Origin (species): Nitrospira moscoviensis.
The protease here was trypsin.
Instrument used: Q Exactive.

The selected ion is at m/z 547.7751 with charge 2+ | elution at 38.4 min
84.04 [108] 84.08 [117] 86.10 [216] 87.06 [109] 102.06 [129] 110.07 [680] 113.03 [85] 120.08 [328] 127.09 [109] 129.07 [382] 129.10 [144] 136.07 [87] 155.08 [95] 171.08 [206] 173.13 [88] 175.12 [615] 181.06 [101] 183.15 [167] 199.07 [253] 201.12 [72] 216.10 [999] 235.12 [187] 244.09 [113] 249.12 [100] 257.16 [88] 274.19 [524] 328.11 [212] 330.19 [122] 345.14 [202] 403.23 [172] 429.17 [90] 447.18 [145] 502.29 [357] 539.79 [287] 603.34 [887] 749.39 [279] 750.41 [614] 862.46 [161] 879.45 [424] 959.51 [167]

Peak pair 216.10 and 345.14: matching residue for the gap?
Spacing 129.04 -> glutamate (E), residue mass 129.04.

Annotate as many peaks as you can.
175.12 (y1); 274.19 (y2); 403.23 (y3); 502.29 (y4); 603.34 (y5); 750.41 (y6); 879.45 (y7); 216.10 (b2); 345.14 (b3); 257.16 (y2-17); 199.07 (b2-17); 328.11 (b3-17); 173.13 (int(TV-28)); 201.12 (int(TV)); 244.09 (int(NE)); 249.12 (int(FT)); 84.04 (imm. E-18); 87.06 (imm. N); 102.06 (imm. E); 120.08 (imm. F)

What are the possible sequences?
  TNEFTVEVR (99%)

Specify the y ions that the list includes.
y1, y2, y3, y4, y5, y6 and y7.

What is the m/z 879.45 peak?
That's y7 at m/z 879.45, in other words the last 7 residues (EFTVEVR), charge 1+.

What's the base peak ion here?
The ion observed at m/z 216.10 is b2. It represents the first 2 residues (TN), charge 1+.